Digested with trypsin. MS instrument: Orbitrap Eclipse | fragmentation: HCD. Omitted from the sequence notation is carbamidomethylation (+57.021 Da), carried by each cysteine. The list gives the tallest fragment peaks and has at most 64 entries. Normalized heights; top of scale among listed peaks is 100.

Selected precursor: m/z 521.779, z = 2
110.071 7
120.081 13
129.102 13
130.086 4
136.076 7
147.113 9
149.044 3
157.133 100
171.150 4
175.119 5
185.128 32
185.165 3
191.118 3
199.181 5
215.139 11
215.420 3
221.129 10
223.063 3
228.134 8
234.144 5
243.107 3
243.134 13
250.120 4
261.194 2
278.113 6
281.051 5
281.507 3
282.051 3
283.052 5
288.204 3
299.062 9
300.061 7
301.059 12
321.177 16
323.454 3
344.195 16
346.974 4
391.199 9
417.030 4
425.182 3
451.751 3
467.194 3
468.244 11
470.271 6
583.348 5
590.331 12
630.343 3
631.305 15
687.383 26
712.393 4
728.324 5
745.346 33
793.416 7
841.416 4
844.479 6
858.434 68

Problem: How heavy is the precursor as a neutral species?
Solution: Computed: 1041.543 Da. Method: (m/z − 1.00728) × 2.

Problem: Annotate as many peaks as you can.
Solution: y1 +K (147.11); y2 +S (234.14); y3 +S (321.18); y4 +F (468.24); y5 +Y (631.31); y6 +N (745.35); y7 +L (858.43); b2 +AI (185.13); y1-H2O (129.10); y1-NH3 (130.09); y6-NH3 (728.32); a2 (157.13); int LN (228.13); int NY-CO (250.12); int NY (278.11); int LNY (391.20); int NYF (425.18); imm F (120.08); imm Y (136.08)

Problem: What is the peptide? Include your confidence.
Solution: AILNYFSSK [confident]

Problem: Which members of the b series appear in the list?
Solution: b2.

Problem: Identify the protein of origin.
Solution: glutathione transferase (LOC100753770, A0A8C2QM53), residues 70 to 78.

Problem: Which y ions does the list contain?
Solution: y1, y2, y3, y4, y5, y6 and y7.

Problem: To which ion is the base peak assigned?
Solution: Peak m/z 157.133 -> a2: the first 2 residues (AI), charge 1+, minus CO.